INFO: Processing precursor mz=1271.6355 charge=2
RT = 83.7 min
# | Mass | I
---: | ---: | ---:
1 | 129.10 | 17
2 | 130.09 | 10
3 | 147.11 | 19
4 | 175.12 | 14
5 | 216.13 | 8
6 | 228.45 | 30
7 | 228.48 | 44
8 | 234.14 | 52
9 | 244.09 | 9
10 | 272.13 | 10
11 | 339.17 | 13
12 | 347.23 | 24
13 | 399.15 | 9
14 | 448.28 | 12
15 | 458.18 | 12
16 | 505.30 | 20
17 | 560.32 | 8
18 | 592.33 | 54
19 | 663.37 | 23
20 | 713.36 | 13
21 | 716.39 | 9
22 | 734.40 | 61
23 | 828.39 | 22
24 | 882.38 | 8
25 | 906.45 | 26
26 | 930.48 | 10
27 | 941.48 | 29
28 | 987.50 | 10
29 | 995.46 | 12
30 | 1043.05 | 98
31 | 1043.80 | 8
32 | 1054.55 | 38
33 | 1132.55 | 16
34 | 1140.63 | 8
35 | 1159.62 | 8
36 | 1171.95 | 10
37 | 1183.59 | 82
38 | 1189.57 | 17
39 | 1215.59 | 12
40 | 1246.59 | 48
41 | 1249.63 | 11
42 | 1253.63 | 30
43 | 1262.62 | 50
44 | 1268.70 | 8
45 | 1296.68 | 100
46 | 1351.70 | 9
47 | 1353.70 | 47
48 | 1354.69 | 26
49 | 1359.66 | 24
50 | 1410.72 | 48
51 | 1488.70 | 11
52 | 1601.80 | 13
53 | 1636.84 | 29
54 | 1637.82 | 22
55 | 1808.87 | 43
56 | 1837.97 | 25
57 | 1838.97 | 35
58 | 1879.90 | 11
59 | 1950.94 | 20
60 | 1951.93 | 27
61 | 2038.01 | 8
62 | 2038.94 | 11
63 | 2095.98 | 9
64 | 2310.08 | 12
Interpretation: (ac)-ATGADVRDILELGGPEGDAASGTISK (prob. 0.99)
Mods: acetylation on the N-terminus
Theoretical neutral mass: 2541.2558 Da
Precursor mass error: +0.2 ppm
Explained intensity: 73%
Cleavages seen: 19 of 25
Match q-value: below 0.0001
Source protein: DNA methyltransferase 1-associated protein 1 (DMAP1, Q9NPF5)
Position in protein: 2-27
Taxon: Homo sapiens
Neutral mass: 2541.256 Da
Stretches of unproven order: A1-G3, A4-D5, V6-R7, P15-E16, G17-D18
Fragment matches: {"147.11": "y1", "234.14": "y2", "347.23": "y3", "448.28": "y4", "505.30": "y5", "592.33": "y6", "663.37": "y7", "734.40": "y8", "906.45": "y10", "1132.55": "y12", "1189.57": "y13", "1246.59": "y14", "1359.66": "y15", "1488.70": "y16", "1601.80": "y17", "1043.05": "y21(2+)", "272.13": "b3", "458.18": "b5", "713.36": "b7", "828.39": "b8", "941.48": "b9", "1054.55": "b10", "1183.59": "b11", "1296.68": "b12", "1353.70": "b13", "1410.72": "b14", "1808.87": "b18", "1879.90": "b19", "1950.94": "b20", "129.10": "y1-H2O", "130.09": "y1-NH3", "216.13": "y2-H2O", "716.39": "y8-H2O", "1262.62": "p-H2O(2+)", "244.09": "internal-GAD", "399.15": "internal-PEGD", "1951.93": "b20 iso1"}

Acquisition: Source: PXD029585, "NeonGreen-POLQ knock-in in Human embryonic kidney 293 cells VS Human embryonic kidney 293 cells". Species sampled: Homo sapiens. Recorded for this sample: strain: HEK-293T; material: nuclear extract; extract: mNeonGreen-Trap immunoprecipitation. Proteins were digested with trypsin. The peptide ions were fragmented by HCD; the mass spectrometer was Orbitrap Exploris 480.